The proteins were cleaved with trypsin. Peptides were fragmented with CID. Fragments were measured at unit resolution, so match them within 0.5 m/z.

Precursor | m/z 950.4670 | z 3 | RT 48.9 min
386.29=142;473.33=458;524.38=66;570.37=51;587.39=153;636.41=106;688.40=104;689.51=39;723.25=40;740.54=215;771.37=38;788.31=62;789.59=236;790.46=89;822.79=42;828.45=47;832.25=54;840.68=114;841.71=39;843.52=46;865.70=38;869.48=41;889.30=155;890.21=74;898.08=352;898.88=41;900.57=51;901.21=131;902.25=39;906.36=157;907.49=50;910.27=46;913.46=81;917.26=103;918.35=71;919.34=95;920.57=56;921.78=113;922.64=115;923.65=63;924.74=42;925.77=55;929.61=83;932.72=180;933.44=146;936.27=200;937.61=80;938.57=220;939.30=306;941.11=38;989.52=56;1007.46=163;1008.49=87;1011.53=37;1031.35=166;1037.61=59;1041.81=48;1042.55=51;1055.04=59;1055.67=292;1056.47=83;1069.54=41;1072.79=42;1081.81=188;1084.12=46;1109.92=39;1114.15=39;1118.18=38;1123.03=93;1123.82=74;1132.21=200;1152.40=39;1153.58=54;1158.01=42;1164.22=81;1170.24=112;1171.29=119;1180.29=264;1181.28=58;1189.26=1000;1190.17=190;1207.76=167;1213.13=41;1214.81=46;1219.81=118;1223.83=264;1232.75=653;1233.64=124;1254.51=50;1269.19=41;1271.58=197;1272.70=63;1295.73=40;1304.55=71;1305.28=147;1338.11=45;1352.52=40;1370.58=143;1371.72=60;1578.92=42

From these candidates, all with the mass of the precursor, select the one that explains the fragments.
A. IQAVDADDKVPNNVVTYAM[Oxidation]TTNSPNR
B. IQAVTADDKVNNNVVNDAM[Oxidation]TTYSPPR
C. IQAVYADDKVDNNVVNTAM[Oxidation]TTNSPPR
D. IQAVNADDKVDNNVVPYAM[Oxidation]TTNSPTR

The answer is IQAVDADDKVPNNVVTYAM[Oxidation]TTNSPNR, option A.

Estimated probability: 0.99
Fragment assignments: 386.29 [y3+], 473.33 [y4+], 587.39 [y5+], 688.40 [y6+], 789.59 [y7+], 936.27 [y8+], 1007.46 [y9+], 1271.58 [y11+], 636.41 [y11++], 1370.58 [y12+], 898.08 [y16++], 1011.53 [y18++], 1219.81 [y22++], 1269.19 [y23++], 828.45 [b8+], 1055.67 [b10+], 740.54 [b14++], 1578.92 [b15+], 1031.35 [b19++], 1081.81 [b20++], 1132.21 [b21++], 1189.26 [b22++], 1232.75 [b23++], 771.37 [y7-H2O+], 989.52 [y9-H2O+], 1037.61 [b10-H2O+], 1180.29 [b22-H2O++], 1223.83 [b23-H2O++], 840.68 [b16++ or y15-H2O++], 938.57 [b9-H2O+ or y17-H2O++], 689.51 [y6+ 13C], 790.46 [y7+ 13C], 1008.49 [y9+ 13C], 1272.70 [y11+ 13C], 1371.72 [y12+ 13C]